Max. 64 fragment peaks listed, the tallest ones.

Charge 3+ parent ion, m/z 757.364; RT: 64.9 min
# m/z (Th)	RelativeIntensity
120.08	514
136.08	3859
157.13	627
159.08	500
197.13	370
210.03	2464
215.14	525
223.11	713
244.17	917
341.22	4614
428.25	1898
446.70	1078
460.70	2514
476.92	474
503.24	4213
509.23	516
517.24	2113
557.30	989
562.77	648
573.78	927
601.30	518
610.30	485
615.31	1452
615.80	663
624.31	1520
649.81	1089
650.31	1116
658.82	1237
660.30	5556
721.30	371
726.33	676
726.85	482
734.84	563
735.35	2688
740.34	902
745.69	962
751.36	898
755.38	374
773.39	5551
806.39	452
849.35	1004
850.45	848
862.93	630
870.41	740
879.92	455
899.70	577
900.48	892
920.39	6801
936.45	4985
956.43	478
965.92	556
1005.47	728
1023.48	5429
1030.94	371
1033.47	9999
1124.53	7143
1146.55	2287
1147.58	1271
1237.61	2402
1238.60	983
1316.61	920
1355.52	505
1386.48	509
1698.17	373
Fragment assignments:
| m/z | ion |
|---|---|
| 120.08 | F immonium |
| 136.08 | Y immonium |
| 197.13 | int IT-H2O |
| 215.14 | int IT |
| 244.17 | y2 |
| 341.22 | y3 |
| 428.25 | y4 |
| 460.70 | b8++ |
| 503.24 | y9-H2O++ |
| 517.24 | b9++ |
| 557.30 | y5 |
| 562.77 | y10++ |
| 573.78 | b10++ |
| 610.30 | y11-H2O++ |
| 615.31 | b11-H2O++ |
| 615.80 | b11-NH3++ |
| 624.31 | b11++ |
| 658.82 | b12-H2O++ |
| 660.30 | y6 |
| 721.30 | b6 |
| 751.36 | prec-H2O+++ |
| 755.38 | y7-H2O |
| 773.39 | y7 |
| 849.35 | b7 |
| 920.39 | b8 |
| 936.45 | y8 |
| 956.43 | b17-H2O++ |
| 1005.47 | y9-H2O |
| 1023.48 | y9 |
| 1033.47 | b9 |
| 1124.53 | y10 |
| 1146.55 | b10 |
| 1237.61 | y11 |
Peptide call: YGDTHFQAIITSYLCESPPK [firm]
Modifications: none; Calculated monoisotopic mass: 2269.0725 Da; Share of listed intensity explained: 77%; Backbone bonds with an ion: 13 of 19; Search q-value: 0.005; Neutral mass: 2269.070 Da; Residues whose order the peaks leave open: Y1-F6, P19-K20

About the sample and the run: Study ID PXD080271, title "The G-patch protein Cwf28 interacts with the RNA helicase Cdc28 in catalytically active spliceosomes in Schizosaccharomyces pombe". The sample was taken from Schizosaccharomyces pombe. Sample details: strain: h- cwf28-TAP::KanMX4; genotype: Cwf28 C-terminally TAP-tagged; material: tandem affinity purification eluate from cells; treatment: bait: Cwf28-TAP; medium: YE + 5S, 32 °C; extract: tandem affinity purification, tryptic digest. Cleavage enzyme: trypsin. Spectra were acquired by HCD fragmentation; the instrument was LTQ Orbitrap Elite.